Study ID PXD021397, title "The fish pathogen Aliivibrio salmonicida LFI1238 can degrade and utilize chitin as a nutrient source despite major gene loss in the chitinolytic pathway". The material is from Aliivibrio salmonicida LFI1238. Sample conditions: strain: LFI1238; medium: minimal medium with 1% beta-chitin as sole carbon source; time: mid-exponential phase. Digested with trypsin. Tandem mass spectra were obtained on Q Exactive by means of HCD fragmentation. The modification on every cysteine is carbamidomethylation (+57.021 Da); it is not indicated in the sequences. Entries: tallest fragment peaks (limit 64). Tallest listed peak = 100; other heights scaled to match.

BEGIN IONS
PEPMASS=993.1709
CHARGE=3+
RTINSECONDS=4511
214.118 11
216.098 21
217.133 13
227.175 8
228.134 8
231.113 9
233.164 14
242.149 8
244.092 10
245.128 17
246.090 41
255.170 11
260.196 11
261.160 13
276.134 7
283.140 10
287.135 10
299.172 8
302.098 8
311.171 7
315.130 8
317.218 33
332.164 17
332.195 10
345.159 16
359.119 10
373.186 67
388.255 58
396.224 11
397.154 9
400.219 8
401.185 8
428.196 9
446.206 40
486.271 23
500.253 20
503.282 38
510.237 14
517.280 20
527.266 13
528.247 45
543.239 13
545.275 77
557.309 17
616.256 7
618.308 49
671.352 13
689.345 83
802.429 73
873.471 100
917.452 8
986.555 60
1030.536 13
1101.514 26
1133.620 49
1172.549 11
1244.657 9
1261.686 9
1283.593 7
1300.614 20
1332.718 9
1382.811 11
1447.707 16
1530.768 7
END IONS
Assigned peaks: 214.118 -> internal NV; 217.133 -> internal PF-CO; 233.164 -> internal FL-CO; 242.149 -> internal QL; 244.092 -> internal DAG; 245.128 -> internal PF; 246.090 -> internal MN; 260.196 -> y2; 261.160 -> internal FL; 276.134 -> internal FQ; 299.172 -> internal LAN; 302.098 -> internal ADD; 311.171 -> internal NVP; 315.130 -> internal DAQ; 317.218 -> y3; 332.164 -> b3; 332.195 -> internal FLA; 345.159 -> internal MNV; 359.119 -> internal DDAG; 373.186 -> internal PFQ; 388.255 -> y4; 428.196 -> b4-H2O; 446.206 -> b4; 486.271 -> internal PFQL; 503.282 -> y5; 517.280 -> a5; 527.266 -> b5-H2O; 528.247 -> b5-NH3; 545.275 -> b5; 557.309 -> internal PFQLA; 618.308 -> y6; 671.352 -> internal PFQLAN; 689.345 -> y7; 802.429 -> y8; 873.471 -> y9; 917.452 -> b8; 986.555 -> y10; 1030.536 -> b9; 1133.620 -> y11; 1244.657 -> y12-NH3; 1261.686 -> y12; 1332.718 -> y13; 1530.768 -> b14
Call: SLMNVPFQLANSDLDAQFLALADDAGLK
P(correct): 99%
Modified residues: none | Matched intensity: 82% | Protein's organism: Aliivibrio salmonicida | Measured neutral mass: 2976.491 Da | Residues whose order the peaks leave open: S1-M3, P6-Q8, A10-L14, L27-K28